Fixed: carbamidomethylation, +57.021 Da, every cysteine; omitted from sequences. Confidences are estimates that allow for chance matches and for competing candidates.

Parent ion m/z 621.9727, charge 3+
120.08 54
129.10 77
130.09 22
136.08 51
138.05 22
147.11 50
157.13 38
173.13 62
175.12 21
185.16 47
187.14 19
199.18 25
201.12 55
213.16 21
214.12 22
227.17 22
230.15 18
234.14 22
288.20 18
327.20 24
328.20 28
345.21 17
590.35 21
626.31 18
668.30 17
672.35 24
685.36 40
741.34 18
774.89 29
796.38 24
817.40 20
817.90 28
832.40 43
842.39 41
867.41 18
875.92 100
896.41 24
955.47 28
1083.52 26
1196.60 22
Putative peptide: ISDASGHLQITDTSGFSK (prob. 0.99)
Modified residues: none
Mass error: -2.5 ppm
Share of listed intensity explained: 55%
Bonds covered: 11 of 17
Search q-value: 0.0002
Precursor neutral mass: 1862.896 Da
Residues whose order the peaks leave open: A4-H7, T13-F16
Identified fragments:
y1 +K: 147.11
y2 +S: 234.14
y6: 626.31
y7 +D: 741.34
y8 +T: 842.39
y9 +I: 955.47
y10 +Q: 1083.52
y11 +L: 1196.60
y15^2: 774.89
y16^2 +D: 832.40
y17^2 +S: 875.92
b2 +IS: 201.12
b7: 668.30
y1-18: 129.10
y1-17: 130.09
y17-17^2: 867.41
a2: 173.13
immonium F: 120.08

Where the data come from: Proteolysis: trypsin. Fragmentation was carried out by HCD.